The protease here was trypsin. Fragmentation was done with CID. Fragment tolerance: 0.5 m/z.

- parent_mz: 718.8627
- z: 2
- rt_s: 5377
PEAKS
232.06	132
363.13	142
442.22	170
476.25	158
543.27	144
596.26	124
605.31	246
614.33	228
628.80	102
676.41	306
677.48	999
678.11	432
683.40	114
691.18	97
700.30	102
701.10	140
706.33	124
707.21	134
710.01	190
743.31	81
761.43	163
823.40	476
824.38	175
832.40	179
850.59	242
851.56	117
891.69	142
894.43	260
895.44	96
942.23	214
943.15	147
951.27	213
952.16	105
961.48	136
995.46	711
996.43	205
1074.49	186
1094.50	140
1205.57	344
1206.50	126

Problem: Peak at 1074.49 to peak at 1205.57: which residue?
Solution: Subtraction gives 131.08, which matches the residue mass of methionine (M) (131.04).

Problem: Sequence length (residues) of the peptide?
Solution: It has 14 residues.

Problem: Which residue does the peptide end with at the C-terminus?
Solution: R (arginine).

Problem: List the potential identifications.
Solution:
- GGDLVTAFAELMGR 0.99

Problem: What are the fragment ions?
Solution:
232.06 y2 +GR
363.13 y3 +M
476.25 y4 +L
605.31 y5 +E
676.41 y6 +A
823.40 y7 +F
894.43 y8 +A
995.46 y9 +T
1094.50 y10 +V
442.22 b5
543.27 b6 +T
614.33 b7 +A
761.43 b8 +F
832.40 b9 +A
961.48 b10 +E
1074.49 b11 +L
1205.57 b12 +M
596.26 b7-H2O
743.31 b8-H2O
710.01 precursor-H2O 2+
824.38 y7 M+1
895.44 y8 M+1
996.43 y9 M+1
1206.50 b12 M+1

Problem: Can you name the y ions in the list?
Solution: y2, y3, y4, y5, y6, y7, y8, y9 and y10.

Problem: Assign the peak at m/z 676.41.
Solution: The ion observed at m/z 676.41 is y6. It represents the last 6 residues (AELMGR), charge 1+.

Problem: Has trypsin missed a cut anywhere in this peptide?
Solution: None.

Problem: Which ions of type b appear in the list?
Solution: b5, b6, b7, b8, b9, b10, b11 and b12.